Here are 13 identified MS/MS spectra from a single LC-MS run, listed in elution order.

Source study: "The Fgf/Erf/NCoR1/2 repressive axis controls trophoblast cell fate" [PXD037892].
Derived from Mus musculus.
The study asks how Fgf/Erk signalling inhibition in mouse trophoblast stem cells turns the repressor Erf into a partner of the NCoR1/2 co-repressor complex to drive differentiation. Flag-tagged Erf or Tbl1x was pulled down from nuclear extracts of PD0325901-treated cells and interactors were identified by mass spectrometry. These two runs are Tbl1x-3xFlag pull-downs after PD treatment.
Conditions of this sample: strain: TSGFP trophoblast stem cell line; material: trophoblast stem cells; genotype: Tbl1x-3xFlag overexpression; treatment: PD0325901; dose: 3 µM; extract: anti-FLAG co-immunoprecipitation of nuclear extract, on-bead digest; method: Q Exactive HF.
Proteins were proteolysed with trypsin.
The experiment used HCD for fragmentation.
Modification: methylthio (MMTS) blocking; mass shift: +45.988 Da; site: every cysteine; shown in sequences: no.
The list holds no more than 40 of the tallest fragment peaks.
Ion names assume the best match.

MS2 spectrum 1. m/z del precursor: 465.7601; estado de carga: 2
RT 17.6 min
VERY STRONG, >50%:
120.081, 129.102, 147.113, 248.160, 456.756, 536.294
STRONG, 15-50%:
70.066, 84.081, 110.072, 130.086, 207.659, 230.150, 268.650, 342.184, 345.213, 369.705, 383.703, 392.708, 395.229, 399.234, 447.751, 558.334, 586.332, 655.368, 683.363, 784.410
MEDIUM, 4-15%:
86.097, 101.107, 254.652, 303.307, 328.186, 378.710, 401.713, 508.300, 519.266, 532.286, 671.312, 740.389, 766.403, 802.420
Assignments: {"147.113": "y1", "248.160": "y2", "395.229": "y3", "532.286": "y4", "399.234": "b3", "536.294": "b4", "268.650": "b4^2", "683.363": "b5", "342.184": "b5^2", "784.410": "b6", "392.708": "b6^2", "129.102": "y1-18", "130.086": "y1-17", "230.150": "y2-18", "519.266": "b4-17", "766.403": "b6-18", "383.703": "b6-18^2", "508.300": "a4", "655.368": "a5", "456.756": "precursor-18^2", "84.081": "K-17 immonium", "86.097": "L/I immonium", "101.107": "K immonium", "110.072": "H immonium", "120.081": "F immonium"}
Peptide: RLEHFTK (prob. 99%)
Formula: C42H67N13O11
Mass error: -2.8 ppm
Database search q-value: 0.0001
Precursor neutral mass: 929.506 Da

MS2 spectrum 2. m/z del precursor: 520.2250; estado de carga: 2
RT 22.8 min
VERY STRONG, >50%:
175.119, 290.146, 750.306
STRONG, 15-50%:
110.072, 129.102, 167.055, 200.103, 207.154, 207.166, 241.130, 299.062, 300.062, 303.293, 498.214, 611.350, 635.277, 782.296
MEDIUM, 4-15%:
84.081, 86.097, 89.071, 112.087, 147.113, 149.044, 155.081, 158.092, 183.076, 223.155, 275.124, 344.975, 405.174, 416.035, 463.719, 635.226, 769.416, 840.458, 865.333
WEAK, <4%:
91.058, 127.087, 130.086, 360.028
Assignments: {"175.119": "y1", "290.146": "y2", "405.174": "y3", "635.226": "y5", "782.296": "y6", "635.277": "b5", "750.306": "b6", "865.333": "b7", "158.092": "y1-17", "241.130": "b2-17", "112.087": "R-17 immonium"}
Peptide: TRFDDDDR (prob. 99%)
Formula: C41H62N14O18
Mass error: -1.2 ppm
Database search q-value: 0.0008
Precursor neutral mass: 1038.435 Da

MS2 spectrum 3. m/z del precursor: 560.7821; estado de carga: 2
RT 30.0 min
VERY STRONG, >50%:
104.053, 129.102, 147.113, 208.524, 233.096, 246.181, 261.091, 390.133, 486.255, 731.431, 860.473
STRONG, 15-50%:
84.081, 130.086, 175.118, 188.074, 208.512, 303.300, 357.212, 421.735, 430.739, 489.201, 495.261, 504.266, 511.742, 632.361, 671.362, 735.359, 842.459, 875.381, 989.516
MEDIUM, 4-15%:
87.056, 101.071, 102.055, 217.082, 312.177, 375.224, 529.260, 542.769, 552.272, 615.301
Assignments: {"147.113": "y1", "375.224": "y3", "504.266": "y4", "632.361": "y5", "860.473": "y7", "430.739": "y7^2", "989.516": "y8", "495.261": "y8^2", "261.091": "b2", "489.201": "b4", "129.102": "y1-18", "130.086": "y1-17", "357.212": "y3-18", "486.255": "y4-18", "842.459": "y7-18", "421.735": "y7-18^2", "233.096": "a2", "552.272": "precursor-17^2", "84.081": "K-17 immonium", "102.055": "E immonium", "104.053": "M immonium"}
Peptide: MEDLKEDIK (prob. 99%)
Formula: C47H81N11O18S
Mass error: +1.3 ppm
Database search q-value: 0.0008
Precursor neutral mass: 1119.550 Da

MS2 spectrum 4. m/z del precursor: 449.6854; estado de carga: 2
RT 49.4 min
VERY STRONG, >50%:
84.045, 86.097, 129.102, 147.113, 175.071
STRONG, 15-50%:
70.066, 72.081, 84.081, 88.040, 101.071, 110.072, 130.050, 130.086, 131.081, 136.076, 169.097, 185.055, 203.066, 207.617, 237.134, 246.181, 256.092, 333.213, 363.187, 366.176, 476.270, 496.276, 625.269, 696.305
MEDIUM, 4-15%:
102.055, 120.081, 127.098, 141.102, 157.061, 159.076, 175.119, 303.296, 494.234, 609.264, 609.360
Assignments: {"147.113": "y1", "363.187": "y3", "476.270": "y4", "625.269": "y5", "696.305": "y6", "203.066": "b2", "129.102": "y1-18", "130.086": "y1-17", "185.055": "b2-18", "256.092": "b3-18", "88.040": "a1", "175.071": "a2", "131.081": "internal-SA-28", "159.076": "internal-SA", "84.045": "E-18 immonium", "84.081": "K-17 immonium", "86.097": "L/I immonium", "102.055": "E immonium"}
Peptide: DSACLSEK (prob. 99%)
Formula: C34H59N9O15S2
Mass error: -1.1 ppm
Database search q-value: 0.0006
Precursor neutral mass: 897.356 Da

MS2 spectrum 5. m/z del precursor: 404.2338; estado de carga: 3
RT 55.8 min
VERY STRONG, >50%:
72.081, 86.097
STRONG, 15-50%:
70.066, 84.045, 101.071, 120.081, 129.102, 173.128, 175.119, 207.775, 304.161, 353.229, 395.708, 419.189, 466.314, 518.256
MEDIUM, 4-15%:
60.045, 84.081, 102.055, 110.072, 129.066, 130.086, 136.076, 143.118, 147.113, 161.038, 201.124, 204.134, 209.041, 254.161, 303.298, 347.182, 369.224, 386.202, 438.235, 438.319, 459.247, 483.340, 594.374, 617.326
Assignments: {"175.119": "y1", "304.161": "y2", "419.189": "y3", "518.256": "y4", "617.326": "y5", "254.161": "b2", "353.229": "b3", "466.314": "b4", "594.374": "b5", "438.319": "a4", "70.066": "P immonium", "72.081": "V immonium", "84.045": "E-18 immonium", "86.097": "L/I immonium", "101.071": "Q immonium", "102.055": "E immonium"}
Peptide: RPVIQVVDER (prob. 99%)
Formula: C52H91N17O16
Mass error: -2.8 ppm
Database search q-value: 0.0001
Precursor neutral mass: 1209.680 Da

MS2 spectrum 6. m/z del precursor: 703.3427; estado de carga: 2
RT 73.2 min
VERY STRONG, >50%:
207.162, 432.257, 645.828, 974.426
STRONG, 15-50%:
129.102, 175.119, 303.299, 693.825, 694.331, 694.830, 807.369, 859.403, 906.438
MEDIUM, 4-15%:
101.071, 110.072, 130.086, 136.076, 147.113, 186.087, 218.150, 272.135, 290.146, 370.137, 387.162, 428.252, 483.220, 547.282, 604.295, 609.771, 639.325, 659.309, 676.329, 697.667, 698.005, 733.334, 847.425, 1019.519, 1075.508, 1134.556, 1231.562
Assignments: {"175.119": "y1", "432.257": "y4", "547.282": "y5", "676.329": "y6", "807.369": "y7", "906.438": "y8", "1019.519": "y9", "1134.556": "y10", "645.828": "y11^2", "272.135": "b2", "387.162": "b3", "859.403": "b7", "974.426": "b8", "1231.562": "b11", "659.309": "y6-17", "370.137": "b3-17", "483.220": "b4-17", "694.331": "precursor-18^2", "694.830": "precursor-17^2"}
Peptide: DRDLVMEDTGVR (prob. 99%)
Formula: C56H96N18O22S
Mass error: +2.9 ppm
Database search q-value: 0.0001
Precursor neutral mass: 1404.671 Da

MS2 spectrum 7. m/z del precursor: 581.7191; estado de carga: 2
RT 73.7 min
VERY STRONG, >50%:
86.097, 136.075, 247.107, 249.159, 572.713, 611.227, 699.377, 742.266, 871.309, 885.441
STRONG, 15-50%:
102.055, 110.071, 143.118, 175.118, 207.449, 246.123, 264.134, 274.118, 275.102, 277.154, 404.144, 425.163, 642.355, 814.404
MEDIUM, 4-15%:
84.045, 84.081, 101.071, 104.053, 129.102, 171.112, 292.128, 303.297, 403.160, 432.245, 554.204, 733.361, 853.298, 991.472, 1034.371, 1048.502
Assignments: {"175.118": "y1", "425.163": "y3", "554.204": "y4", "611.227": "y5", "742.266": "y6", "871.309": "y7", "1034.371": "y8", "292.128": "b2", "853.298": "y7-18", "274.118": "b2-18", "275.102": "b2-17", "403.160": "b3-18", "404.144": "b3-17", "101.071": "a1", "264.134": "a2", "572.713": "precursor-18^2", "84.045": "E-18 immonium", "102.055": "E immonium", "104.053": "M immonium", "136.075": "Y immonium"}
Peptide: QYEMGECTR (prob. 99%)
Formula: C45H71N13O17S3
Mass error: -1.4 ppm
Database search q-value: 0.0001
Precursor neutral mass: 1161.424 Da

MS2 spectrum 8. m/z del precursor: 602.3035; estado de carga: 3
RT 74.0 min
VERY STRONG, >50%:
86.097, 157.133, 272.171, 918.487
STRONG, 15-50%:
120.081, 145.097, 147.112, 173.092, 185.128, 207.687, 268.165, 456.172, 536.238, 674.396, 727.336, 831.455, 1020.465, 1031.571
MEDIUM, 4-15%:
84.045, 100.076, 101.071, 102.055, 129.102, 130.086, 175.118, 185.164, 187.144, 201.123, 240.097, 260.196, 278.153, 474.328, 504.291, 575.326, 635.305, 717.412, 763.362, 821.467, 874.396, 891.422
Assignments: {"175.118": "y1", "272.171": "y2", "727.336": "y6", "504.291": "b5", "674.396": "b7", "821.467": "b8", "456.172": "internal-PEND", "575.326": "internal-PVHAVA", "84.045": "E-18 immonium", "101.071": "Q immonium", "102.055": "E immonium", "120.081": "F immonium"}
Peptide: VPVHAVAFQEPENDPR (prob. 90%)
Formula: C80H121N23O25
Mass error: -1.0 ppm
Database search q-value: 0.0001
Precursor neutral mass: 1803.889 Da
Likely also present: ALEQQVEEMK [z=2] - y1 147.112, b2 185.128, y2 278.153, y4 536.238, y5 635.305, y6 763.362, y7 891.422, y8 1020.465

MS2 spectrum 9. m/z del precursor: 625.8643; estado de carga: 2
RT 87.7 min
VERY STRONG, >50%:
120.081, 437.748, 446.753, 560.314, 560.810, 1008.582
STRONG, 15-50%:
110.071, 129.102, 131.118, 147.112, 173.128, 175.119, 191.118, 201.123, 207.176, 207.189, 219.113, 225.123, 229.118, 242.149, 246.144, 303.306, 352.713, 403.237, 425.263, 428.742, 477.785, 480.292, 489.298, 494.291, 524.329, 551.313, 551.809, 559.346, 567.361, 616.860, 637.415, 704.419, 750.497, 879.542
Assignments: {"246.144": "y2", "567.361": "b5", "704.419": "b6", "352.713": "b6^2", "403.237": "b7^2", "446.753": "b8^2", "560.314": "b10^2", "229.118": "y2-17", "437.748": "b8-18^2", "494.291": "b9-18^2", "551.313": "b10-18^2", "616.860": "precursor-18^2", "110.071": "H immonium"}
Peptide: SRLPLHTSINL (prob. 90%)
Formula: C55H95N17O16
Mass error: -0.2 ppm
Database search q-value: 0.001
Precursor neutral mass: 1249.714 Da

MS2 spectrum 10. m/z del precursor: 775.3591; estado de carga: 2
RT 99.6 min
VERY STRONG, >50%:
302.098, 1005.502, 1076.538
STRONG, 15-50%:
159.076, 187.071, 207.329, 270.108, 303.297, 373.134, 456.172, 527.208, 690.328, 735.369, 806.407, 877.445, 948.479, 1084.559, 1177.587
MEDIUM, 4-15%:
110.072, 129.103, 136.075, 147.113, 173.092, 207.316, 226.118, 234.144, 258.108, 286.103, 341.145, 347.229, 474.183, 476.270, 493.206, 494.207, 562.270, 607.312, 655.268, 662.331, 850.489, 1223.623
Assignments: {"147.113": "y1", "234.144": "y2", "347.229": "y3", "476.270": "y4", "607.312": "y5", "735.369": "y7", "806.407": "y8", "877.445": "y9", "948.479": "y10", "1005.502": "y11", "1076.538": "y12", "1177.587": "y13", "187.071": "b2", "302.098": "b3", "373.134": "b4", "474.183": "b5", "129.103": "y1-18", "456.172": "b5-18", "527.208": "b6-18", "655.268": "b8-18", "159.076": "a2", "173.092": "internal-AT", "258.108": "internal-ADA"}
Peptide: DADATAGAAAGAMELSK (prob. 99%)
Formula: C62H104N18O26S
Mass error: -3.4 ppm
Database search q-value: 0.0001
Precursor neutral mass: 1548.704 Da

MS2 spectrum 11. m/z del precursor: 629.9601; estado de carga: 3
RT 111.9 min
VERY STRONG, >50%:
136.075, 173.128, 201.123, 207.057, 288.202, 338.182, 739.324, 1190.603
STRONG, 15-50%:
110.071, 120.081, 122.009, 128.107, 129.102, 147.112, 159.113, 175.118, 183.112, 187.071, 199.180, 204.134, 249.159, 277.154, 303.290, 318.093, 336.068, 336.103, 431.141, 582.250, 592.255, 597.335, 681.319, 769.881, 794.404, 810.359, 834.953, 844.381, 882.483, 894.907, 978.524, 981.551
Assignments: {"175.118": "y1", "338.182": "y2", "582.250": "y4", "681.319": "y5", "794.404": "y6", "978.524": "y8", "1190.603": "y10", "769.881": "y13^2", "844.381": "y14^2", "894.907": "y15^2", "201.123": "b2", "183.112": "b2-18", "173.128": "a2", "187.071": "internal-DA", "110.071": "H immonium", "136.075": "Y immonium"}
Peptide: VTCPNHPDAILVEDYR (prob. 99%)
Formula: C81H126N22O26S2
Mass error: -3.7 ppm
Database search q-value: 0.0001
Precursor neutral mass: 1886.858 Da

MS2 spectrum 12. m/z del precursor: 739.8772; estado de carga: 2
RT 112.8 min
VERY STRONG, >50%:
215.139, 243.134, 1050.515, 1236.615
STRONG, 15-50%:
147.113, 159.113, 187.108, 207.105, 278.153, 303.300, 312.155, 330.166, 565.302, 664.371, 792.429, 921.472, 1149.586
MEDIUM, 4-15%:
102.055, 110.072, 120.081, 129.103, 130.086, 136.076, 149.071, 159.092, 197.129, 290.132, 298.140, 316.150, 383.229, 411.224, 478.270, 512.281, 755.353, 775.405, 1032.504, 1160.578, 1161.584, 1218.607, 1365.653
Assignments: {"147.113": "y1", "278.153": "y2", "478.270": "y4", "565.302": "y5", "664.371": "y6", "792.429": "y7", "921.472": "y8", "1050.515": "y9", "1149.586": "y10", "1236.615": "y11", "1365.653": "y12", "243.134": "b2", "330.166": "b3", "129.103": "y1-18", "130.086": "y1-17", "775.405": "y7-17", "1032.504": "y9-18", "1218.607": "y11-18", "312.155": "b3-18", "411.224": "b4-18", "215.139": "a2", "159.113": "internal-SV-28", "187.108": "internal-SV", "298.140": "internal-ESV-18", "316.150": "internal-ESV", "102.055": "E immonium"}
Peptide: LESVEEQVSTVMK (prob. 99%)
Formula: C62H107N15O24S
Mass error: +4.3 ppm
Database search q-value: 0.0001
Precursor neutral mass: 1477.740 Da

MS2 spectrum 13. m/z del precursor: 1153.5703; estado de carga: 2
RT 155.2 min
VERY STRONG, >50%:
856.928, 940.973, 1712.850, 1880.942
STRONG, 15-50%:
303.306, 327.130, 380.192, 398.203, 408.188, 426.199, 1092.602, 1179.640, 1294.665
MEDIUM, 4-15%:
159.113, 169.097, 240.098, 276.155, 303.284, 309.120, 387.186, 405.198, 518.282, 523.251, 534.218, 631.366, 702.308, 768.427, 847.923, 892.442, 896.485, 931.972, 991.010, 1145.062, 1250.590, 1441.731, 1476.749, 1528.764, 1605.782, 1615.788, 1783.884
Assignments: {"276.155": "y2", "405.198": "y3", "518.282": "y4", "631.366": "y5", "768.427": "y6", "896.485": "y7", "1092.602": "y9", "1179.640": "y10", "1294.665": "y11", "1441.731": "y12", "1528.764": "y13", "1615.788": "y14", "1712.850": "y15", "856.928": "y15^2", "1783.884": "y16", "892.442": "y16^2", "1880.942": "y17", "940.973": "y17^2", "240.098": "b2", "327.130": "b3", "426.199": "b4", "523.251": "b5", "387.186": "y3-18", "847.923": "y15-18^2", "931.972": "y17-18^2", "309.120": "b3-18", "408.188": "b4-18", "398.203": "a4", "1145.062": "precursor-17^2", "169.097": "internal-PA", "534.218": "internal-PSSFD"}
Peptide: [-17.0265]-QQSVPAPSSFDSPVQHLLEEK (prob. 99%)
Formula: C102H156N26O35
Mass error: +1.5 ppm
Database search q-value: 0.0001
Precursor neutral mass: 2305.126 Da